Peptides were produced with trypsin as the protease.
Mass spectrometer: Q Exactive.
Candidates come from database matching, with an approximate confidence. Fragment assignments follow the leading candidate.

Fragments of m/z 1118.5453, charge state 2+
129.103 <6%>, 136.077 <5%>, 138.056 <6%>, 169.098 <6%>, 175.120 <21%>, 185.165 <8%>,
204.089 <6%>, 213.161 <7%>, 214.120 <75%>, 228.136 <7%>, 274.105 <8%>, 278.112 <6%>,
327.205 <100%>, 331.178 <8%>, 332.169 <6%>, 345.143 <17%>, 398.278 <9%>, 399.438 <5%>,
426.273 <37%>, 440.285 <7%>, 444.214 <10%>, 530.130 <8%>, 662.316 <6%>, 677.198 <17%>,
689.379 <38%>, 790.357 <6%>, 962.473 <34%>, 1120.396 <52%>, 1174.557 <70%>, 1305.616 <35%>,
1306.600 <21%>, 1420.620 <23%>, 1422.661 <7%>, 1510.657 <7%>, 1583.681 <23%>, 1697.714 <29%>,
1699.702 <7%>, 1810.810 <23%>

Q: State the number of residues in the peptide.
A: Length: 19 residues.

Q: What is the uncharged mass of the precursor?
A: 2235.076 Da [(m/z − 1.00728) × 2].

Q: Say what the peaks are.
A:
* 175.120 = y1
* 689.379 = y5
* 962.473 = y8
* 1174.557 = y10
* 1420.620 = y12
* 1583.681 = y13
* 1697.714 = y14
* 1810.810 = y15
* 214.120 = b2
* 327.205 = b3
* 426.273 = b4
* 398.278 = a4
* 185.165 = int IV-CO
* 213.161 = int IV
* 228.136 = int NI
* 274.105 = int DSA
* 136.077 = immonium Y

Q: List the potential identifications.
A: VNIVINYDMPDSADTYLHR (confidence 99%)

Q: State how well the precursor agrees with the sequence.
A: Referenced to the computed m/z of 1118.5388, the error is +5.8 ppm.